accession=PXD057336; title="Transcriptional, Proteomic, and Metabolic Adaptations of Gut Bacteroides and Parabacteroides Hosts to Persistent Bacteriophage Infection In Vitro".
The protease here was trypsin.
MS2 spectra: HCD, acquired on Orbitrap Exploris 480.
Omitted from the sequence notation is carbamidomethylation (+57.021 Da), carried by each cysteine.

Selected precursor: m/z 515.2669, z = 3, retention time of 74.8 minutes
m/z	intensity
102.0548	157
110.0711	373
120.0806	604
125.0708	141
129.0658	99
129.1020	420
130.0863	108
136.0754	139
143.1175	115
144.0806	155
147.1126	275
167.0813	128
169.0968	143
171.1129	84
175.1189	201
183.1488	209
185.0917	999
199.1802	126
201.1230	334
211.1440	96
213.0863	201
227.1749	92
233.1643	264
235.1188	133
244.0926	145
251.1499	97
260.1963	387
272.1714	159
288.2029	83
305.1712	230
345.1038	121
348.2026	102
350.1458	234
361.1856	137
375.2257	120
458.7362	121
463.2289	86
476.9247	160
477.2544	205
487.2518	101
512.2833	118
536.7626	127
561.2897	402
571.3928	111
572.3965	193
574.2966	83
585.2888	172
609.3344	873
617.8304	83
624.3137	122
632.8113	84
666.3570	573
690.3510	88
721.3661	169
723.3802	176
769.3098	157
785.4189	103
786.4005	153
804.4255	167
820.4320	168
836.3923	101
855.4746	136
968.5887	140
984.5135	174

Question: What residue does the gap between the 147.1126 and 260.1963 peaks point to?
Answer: The distance between the peaks is 113.0837, which fits the residue mass of leucine or isoleucine (L/I), 113.0841.

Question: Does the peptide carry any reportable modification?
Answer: Modifications to report: none.

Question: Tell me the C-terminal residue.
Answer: Lysine, K.

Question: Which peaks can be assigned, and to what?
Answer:
102.05,E immonium
110.07,H immonium
120.08,F immonium
129.10,y1-H2O
130.09,y1-NH3
147.11,y1
183.15,internal PL-CO
185.09,a2
211.14,internal PL
213.09,b2
235.12,internal PH
251.15,internal LH
260.20,y2
305.17,y5 2+
348.20,internal PLH
350.15,internal PHD
375.23,y3
463.23,internal PHDL
476.92,y12 3+
477.25,y12 3+ isotope
512.28,y4
561.29,y9 2+
574.30,internal PPLHE
585.29,b10 2+
609.33,y5
617.83,y10 2+
624.31,internal PLHEF
666.36,y11 2+
721.37,internal PPLHEF
723.38,internal PLHEFV
836.39,b7
855.47,y7
984.51,y8

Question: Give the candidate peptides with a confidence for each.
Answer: DPPLHEFVPHDLK
Confidence in the match: almost certain
Lower-ranked matches: nothing close